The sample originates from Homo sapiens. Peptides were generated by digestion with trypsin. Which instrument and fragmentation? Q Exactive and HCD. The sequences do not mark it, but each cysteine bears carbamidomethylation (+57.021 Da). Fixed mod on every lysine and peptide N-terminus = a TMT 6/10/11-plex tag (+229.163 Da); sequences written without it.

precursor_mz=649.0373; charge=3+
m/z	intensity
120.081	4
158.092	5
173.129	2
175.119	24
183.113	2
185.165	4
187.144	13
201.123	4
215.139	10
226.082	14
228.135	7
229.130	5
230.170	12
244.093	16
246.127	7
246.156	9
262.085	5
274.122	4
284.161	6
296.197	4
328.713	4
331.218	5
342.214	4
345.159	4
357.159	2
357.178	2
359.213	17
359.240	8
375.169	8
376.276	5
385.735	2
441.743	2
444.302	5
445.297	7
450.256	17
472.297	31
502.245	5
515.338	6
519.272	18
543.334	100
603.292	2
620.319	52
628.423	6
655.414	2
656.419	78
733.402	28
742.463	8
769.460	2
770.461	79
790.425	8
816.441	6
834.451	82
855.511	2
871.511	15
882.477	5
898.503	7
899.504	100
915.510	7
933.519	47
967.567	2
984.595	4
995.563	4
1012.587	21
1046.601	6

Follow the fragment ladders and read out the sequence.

The 3+ precursor at m/z 649.0373 corresponds to a neutral mass of 1944.090 Da.

Reading from the C-terminal end, the y series starts at water plus a proton (19.018):
y1 175.119: +156.101 = R
y2 246.156: +71.037 = A
y3 359.240: +113.084 = L/I
y4 519.272: +160.032 = C(+57.02)
y5 620.319: +101.047 = T
y6 733.402: +113.083 = L/I
y7 834.451: +101.049 = T
y8 933.519: +99.068 = V
y9 1046.601: +113.082 = L/I
Remainder from the last y ion to MH+: 898.50 = residues not identified by this step

b ions in order from the N-terminus, measured from a proton (1.007):
b1 359.213: +358.206 = E with the terminal +229.16
b2 472.297: +113.084 = L/I
b3 543.334: +71.037 = A
b4 656.419: +113.085 = L/I
b5 770.461: +114.042 = N
b6 899.504: +129.043 = E
b7 1012.587: +113.083 = L/I

matched_peptide = ELALNELVTLTCLAR; calculated_mass = 1944.092 Da. Note that the steps do not separate L from I.

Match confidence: 0.99
Assignments:
* 158.092 = y1-17
* 173.129 = int VT-28
* 175.119 = y1
* 183.113 = int VT-18
* 187.144 = int TL-28
* 201.123 = int VT
* 215.139 = int TL
* 226.082 = int NE-18
* 228.135 = int LN
* 229.130 = y2-17
* 230.170 = tag ion
* 244.093 = int NE
* 246.127 = int CL-28
* 246.156 = y2
* 262.085 = int TC
* 274.122 = int CL
* 331.218 = a1
* 342.214 = y3-17
* 345.159 = int CLA
* 357.159 = int LTC-18
* 357.178 = int LNE
* 359.213 = b1
* 359.240 = y3
* 375.169 = int LTC
* 444.302 = a2
* 472.297 = b2
* 502.245 = y4-17
* 515.338 = a3
* 519.272 = y4
* 543.334 = b3
* 603.292 = y5-17
* 620.319 = y5
* 628.423 = a4
* 656.419 = b4
* 733.402 = y6
* 742.463 = a5
* 770.461 = b5
* 816.441 = y7-18
* 834.451 = y7
* 871.511 = a6
* 882.477 = b6-17
* 899.504 = b6
* 915.510 = y8-18
* 933.519 = y8
* 984.595 = a7
* 995.563 = b7-17
* 1012.587 = b7
* 1046.601 = y9